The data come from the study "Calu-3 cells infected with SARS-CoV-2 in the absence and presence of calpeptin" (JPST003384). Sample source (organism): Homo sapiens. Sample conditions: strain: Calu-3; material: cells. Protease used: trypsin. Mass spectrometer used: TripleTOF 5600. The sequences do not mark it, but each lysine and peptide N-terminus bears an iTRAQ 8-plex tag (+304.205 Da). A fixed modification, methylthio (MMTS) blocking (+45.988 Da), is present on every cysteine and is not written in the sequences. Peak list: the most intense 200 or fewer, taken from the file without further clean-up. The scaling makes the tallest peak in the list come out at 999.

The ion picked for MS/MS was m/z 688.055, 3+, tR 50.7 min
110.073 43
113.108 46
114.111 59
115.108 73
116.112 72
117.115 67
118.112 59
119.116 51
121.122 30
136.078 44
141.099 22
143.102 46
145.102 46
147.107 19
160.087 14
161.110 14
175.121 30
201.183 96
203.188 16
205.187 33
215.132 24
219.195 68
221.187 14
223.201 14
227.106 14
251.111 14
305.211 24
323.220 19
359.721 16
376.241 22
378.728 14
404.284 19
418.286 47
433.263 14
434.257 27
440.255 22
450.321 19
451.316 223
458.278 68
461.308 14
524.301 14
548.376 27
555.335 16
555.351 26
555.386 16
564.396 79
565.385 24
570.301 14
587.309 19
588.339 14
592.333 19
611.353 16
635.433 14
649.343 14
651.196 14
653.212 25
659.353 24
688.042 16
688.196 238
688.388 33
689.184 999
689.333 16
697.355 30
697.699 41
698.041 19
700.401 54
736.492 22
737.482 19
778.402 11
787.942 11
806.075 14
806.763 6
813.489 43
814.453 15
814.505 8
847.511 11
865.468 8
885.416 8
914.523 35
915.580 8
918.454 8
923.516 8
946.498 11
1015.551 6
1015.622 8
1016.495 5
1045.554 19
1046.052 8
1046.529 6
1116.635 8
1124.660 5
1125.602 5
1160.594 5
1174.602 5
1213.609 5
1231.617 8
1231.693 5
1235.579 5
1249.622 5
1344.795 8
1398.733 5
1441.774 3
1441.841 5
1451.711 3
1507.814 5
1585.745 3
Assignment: IHYLDTTTLIEPVSR (almost certain)
Mods: only the fixed ones
Calculated mass: 2061.1413 Da
Share of listed intensity explained: 24%
Protein match: Adapter molecule crk (CRK, P46108)
Residues: 106-120
Taxon: Homo sapiens
Matched peaks: 115.108 is tag reporter, 116.112 is tag reporter, 458.278 is y4, 117.115 is tag reporter, 114.111 is tag reporter, 118.112 is tag reporter, 700.401 is y6, 119.116 is tag reporter, 113.108 is tag reporter, 136.078 is Imm-Y, 110.073 is Imm-H, 813.489 is y7, 914.523 is y8, 175.121 is y1, 121.122 is tag reporter, 555.351 is b2, 440.255 is y4-H2O, 587.309 is y5, 359.721 is b3++, 524.301 is b6++, 570.301 is y5-NH3, 1116.635 is y10, 1231.693 is b8-H2O, 1507.814 is y13